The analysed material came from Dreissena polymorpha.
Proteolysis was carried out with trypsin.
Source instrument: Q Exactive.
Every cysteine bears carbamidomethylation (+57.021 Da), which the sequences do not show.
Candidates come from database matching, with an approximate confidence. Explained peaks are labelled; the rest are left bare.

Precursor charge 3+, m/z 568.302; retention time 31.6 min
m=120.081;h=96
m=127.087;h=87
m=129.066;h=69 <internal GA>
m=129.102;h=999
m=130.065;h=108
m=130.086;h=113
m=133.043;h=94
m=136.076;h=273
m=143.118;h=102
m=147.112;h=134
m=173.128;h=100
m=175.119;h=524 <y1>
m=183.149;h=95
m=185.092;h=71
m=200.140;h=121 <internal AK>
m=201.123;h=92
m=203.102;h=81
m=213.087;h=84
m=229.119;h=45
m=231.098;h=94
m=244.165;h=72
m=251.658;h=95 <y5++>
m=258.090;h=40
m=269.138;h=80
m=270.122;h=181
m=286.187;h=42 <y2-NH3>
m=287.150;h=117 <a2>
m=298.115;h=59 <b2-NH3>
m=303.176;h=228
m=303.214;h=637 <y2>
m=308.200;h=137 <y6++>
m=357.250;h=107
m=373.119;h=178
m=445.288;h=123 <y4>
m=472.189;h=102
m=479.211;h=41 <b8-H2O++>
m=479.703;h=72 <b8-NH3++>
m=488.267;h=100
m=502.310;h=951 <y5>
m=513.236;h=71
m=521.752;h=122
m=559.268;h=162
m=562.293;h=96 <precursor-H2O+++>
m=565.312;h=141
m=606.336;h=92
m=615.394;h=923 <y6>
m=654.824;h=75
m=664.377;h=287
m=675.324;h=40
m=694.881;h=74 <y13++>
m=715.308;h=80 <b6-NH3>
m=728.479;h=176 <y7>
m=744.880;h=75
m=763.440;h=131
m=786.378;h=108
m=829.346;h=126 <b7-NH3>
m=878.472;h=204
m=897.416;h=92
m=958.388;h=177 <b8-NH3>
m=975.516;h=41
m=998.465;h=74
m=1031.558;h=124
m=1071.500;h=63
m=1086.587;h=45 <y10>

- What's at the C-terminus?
  Arginine (R)

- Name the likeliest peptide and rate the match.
  QWSSKDNEIIGAAKR
Est. probability: 0.99